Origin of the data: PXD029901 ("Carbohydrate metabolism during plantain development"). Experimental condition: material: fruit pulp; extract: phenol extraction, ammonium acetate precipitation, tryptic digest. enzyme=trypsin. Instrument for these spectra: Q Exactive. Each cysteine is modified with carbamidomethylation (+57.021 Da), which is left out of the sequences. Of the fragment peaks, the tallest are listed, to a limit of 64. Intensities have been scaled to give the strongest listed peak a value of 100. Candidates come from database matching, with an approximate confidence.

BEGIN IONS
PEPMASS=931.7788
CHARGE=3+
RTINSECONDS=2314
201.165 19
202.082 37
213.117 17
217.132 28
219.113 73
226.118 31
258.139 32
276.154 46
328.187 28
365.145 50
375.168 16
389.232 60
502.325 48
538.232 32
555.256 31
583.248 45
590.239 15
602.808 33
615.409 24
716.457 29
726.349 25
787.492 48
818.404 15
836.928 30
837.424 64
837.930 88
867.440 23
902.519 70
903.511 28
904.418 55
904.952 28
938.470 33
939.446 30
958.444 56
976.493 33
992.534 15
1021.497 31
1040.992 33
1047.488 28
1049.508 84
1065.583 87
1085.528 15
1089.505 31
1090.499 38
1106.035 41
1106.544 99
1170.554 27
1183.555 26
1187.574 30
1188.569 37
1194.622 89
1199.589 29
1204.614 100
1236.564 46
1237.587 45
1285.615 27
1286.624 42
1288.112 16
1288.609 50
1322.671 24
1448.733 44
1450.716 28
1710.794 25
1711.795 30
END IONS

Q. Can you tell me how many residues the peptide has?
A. The peptide has 24 residues.

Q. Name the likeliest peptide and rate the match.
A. AFSNYLGSDKSDWQEYDATLLIEK
Confidence: near certain

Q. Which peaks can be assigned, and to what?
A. {"276.154": "y2", "389.232": "y3", "502.325": "y4", "615.409": "y5", "716.457": "y6", "787.492": "y7", "902.519": "y8", "1065.583": "y9", "1194.622": "y10", "1322.671": "y11", "1710.794": "y14", "1049.508": "y18++", "1106.035": "y19++", "1187.574": "y20++", "1288.112": "y22++", "219.113": "b2", "583.248": "b5", "1170.554": "b11", "1040.992": "y18-NH3++", "555.256": "a5", "365.145": "int. SNY", "1106.544": "y19++ isotope", "1711.795": "y14 isotope"}